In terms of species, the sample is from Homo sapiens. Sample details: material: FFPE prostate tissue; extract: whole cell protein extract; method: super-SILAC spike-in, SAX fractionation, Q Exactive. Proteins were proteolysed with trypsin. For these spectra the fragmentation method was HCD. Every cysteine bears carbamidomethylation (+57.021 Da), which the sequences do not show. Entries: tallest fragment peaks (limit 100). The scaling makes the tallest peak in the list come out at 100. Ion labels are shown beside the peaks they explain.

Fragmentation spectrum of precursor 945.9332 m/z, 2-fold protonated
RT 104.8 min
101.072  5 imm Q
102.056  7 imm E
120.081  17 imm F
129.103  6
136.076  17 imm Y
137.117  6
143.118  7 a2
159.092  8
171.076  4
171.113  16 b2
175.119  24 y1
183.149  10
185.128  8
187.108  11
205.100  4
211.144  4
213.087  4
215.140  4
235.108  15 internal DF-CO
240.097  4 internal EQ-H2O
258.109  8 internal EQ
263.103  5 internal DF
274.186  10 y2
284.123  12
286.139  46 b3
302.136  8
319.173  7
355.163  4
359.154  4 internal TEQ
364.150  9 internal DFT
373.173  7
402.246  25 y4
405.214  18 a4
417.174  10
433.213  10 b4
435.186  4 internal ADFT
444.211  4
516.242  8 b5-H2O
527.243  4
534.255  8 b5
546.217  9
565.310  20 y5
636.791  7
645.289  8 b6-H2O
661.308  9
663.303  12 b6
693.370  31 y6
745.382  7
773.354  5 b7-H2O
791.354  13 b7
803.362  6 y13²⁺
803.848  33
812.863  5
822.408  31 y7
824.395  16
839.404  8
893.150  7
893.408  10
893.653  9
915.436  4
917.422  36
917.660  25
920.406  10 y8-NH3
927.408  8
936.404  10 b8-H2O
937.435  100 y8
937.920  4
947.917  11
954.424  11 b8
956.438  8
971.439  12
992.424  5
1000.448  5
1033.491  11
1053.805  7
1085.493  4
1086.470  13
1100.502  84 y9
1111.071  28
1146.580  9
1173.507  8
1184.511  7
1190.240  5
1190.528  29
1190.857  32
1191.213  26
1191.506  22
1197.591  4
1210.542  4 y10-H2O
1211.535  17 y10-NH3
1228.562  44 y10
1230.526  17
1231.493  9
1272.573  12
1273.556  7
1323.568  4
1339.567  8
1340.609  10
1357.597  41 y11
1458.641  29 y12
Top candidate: VADFTEQYN[Deamidated]EQYGAVR
ID confidence: 0.99
PTMs: deamidation on N9
Formula: C83H119N21O30
Intensity explained: 54%
Bond coverage: 13 of 15
Source protein: RNA-binding protein 4B (RBM4B, Q9BQ04)
Order not fixed by the main ion series: V1-A2, G13-A14